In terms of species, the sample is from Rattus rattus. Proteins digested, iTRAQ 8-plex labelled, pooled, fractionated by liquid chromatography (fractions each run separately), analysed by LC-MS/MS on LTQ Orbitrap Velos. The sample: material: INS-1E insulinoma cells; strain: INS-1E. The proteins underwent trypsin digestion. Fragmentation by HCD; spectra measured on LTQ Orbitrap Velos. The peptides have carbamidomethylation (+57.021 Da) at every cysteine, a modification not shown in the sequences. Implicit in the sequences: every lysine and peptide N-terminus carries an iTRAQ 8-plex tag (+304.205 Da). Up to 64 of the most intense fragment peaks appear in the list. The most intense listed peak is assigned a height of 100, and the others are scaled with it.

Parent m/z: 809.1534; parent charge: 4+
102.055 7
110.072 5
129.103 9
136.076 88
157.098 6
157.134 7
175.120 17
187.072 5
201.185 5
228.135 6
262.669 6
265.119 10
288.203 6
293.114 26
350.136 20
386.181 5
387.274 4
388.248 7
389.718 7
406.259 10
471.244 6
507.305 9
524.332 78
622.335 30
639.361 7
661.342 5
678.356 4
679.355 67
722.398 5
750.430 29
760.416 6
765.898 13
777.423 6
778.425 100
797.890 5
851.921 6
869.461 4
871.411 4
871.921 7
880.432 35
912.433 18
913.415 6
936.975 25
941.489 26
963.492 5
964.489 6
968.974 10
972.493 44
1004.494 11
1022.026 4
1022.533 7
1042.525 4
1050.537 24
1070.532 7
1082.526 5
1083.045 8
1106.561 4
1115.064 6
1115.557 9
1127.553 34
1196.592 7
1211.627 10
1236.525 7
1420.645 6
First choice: TTDGVYEGVAIGGDRYPGSTFM[+15.9949]DHVLR - high, 98%
Modifications: oxidation on M22; Formula: C134[13C]7H217N38[15N]O46S; Mass error: +2.4 ppm; Source protein: ATP-citrate synthase (Acly, P16638)
Interpreted peaks: 102.055 -> imm E; 110.072 -> imm H; 129.103 -> int. GV-CO; 136.076 -> imm Y; 157.098 -> int. GV; 175.120 -> y1; 187.072 -> int. EG; 228.135 -> int. GVA; 262.669 -> y4²⁺; 265.119 -> int. YE-CO; 288.203 -> y2; 293.114 -> int. YE; 350.136 -> int. YEG; 386.181 -> int. GGDR; 387.274 -> y3; 406.259 -> b1; 507.305 -> b2; 524.332 -> y4; 622.335 -> b3; 639.361 -> y5; 661.342 -> b4-H2O; 679.355 -> b4; 722.398 -> y6-CH4SO; 750.430 -> a5; 760.416 -> b5-H2O; 765.898 -> y13-CH4SO²⁺; 778.425 -> b5; 797.890 -> y13²⁺; 869.461 -> y7-CH4SO; 871.411 -> y24³⁺; 880.432 -> y16-CH4SO²⁺; 912.433 -> y16²⁺; 936.975 -> y17-CH4SO²⁺; 941.489 -> b6; 968.974 -> y17²⁺; 972.493 -> y18-CH4SO²⁺; 1004.494 -> y18²⁺; 1042.525 -> a7; 1050.537 -> y20-CH4SO²⁺; 1070.532 -> b7; 1082.526 -> y20²⁺; 1083.045 -> y20²⁺ iso1; 1127.553 -> b8; 1211.627 -> y11-CH4SO; 1420.645 -> y12-H2O